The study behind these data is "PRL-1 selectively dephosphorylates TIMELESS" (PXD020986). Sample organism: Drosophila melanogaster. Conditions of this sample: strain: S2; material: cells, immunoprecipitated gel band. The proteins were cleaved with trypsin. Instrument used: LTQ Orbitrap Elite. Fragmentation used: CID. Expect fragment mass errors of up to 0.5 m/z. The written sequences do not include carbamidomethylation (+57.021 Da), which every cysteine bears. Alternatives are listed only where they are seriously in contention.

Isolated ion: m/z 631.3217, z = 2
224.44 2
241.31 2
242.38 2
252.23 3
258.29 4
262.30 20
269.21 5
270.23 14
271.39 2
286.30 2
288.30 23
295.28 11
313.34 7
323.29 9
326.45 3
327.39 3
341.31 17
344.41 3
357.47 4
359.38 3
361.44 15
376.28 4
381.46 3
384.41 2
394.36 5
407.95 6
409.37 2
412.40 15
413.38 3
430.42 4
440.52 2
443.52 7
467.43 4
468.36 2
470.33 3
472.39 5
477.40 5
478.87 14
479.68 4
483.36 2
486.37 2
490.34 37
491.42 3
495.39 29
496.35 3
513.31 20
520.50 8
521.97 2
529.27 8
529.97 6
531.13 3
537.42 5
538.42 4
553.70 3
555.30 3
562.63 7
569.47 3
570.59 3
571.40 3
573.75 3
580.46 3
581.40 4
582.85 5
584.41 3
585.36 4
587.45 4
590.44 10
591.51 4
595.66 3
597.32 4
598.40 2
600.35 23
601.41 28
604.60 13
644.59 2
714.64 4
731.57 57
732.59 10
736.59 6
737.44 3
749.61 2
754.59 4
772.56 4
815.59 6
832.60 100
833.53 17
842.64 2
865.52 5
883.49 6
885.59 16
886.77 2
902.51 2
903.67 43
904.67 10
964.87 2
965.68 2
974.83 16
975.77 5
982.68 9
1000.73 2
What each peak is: 262.30 -> y2 +SR, 361.44 -> y3 +V, 490.34 -> y4 +E, 731.57 -> y6 +LQ, 832.60 -> y7 +T, 903.67 -> y8 +A, 974.83 -> y9 +A, 288.30 -> b3 +EGT, 359.38 -> b4 +A, 430.42 -> b5 +A, 772.56 -> b8 +TLQ, 1000.73 -> b10 +EV, 472.39 -> y4-H2O, 601.41 -> y5-NH3, 815.59 -> y7-NH3, 885.59 -> y8-H2O, 478.87 -> y9-H2O^2, 270.23 -> b3-H2O, 341.31 -> b4-H2O, 412.40 -> b5-H2O, 513.31 -> b6-H2O, 754.59 -> b8-H2O, 982.68 -> b10-H2O, 413.38 -> b5-H2O iso1, 491.42 -> y4 iso1, 732.59 -> y6 iso1, 833.53 -> y7 iso1, 886.77 -> y8-H2O iso1, 904.67 -> y8 iso1, 975.77 -> y9 iso1
Best match: EGTAATLQEVSR
Match confidence: secure
Modifications: none
Theoretical neutral mass: 1260.6310 Da
Precursor error: -1.7 ppm
Species: Drosophila melanogaster
Observed mass: 1260.629 Da